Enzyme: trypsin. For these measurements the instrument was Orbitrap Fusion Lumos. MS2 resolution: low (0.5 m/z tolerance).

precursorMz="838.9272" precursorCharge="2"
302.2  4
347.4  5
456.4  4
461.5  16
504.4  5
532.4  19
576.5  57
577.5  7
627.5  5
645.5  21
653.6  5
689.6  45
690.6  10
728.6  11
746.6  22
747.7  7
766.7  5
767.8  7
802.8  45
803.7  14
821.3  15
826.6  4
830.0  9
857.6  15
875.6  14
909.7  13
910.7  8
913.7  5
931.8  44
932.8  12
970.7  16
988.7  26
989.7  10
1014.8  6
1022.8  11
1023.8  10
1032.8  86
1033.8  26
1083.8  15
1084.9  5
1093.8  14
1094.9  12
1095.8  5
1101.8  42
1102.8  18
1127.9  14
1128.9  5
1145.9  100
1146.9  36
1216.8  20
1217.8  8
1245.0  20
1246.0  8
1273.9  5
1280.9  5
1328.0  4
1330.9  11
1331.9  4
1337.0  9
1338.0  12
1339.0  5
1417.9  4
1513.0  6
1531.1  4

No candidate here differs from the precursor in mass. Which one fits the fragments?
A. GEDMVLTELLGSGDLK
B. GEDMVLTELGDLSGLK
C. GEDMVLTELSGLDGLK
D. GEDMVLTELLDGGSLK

D, peptide GEDMVLTELLDGGSLK.

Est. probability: 0.99
Assigned peaks:
y11 1145.9
y10 1032.8
y6 576.5
y8 802.8
y7 689.6
y9 931.8
b10 1101.8
y11+i 1146.9
y10+i 1033.8
b9 988.7
b7 746.6
b6 645.5
y12 1245.0
b11 1216.8
b5 532.4
b10+i 1102.8
y5 461.5
b9-H2O 970.7
b10-H2O 1083.8
b8-H2O 857.6
y8+i 803.7
b8 875.6
y11-H2O 1127.9
y9+i 932.8
b13 1330.9
b7-H2O 728.6
y7+i 690.6
b9+i 989.7
precursor-H2O²⁺ 830.0
b11+i 1217.8
y12+i 1246.0
y6+i 577.5
b7+i 747.7
b15-H2O 1513.0
y10-H2O 1014.8
b6-H2O 627.5
b10-H2O+i 1084.9
y9-H2O 913.7
a5 504.4
y3 347.4
b12 1273.9
b14 1417.9
b13+i 1331.9
b15 1531.1
b3 302.2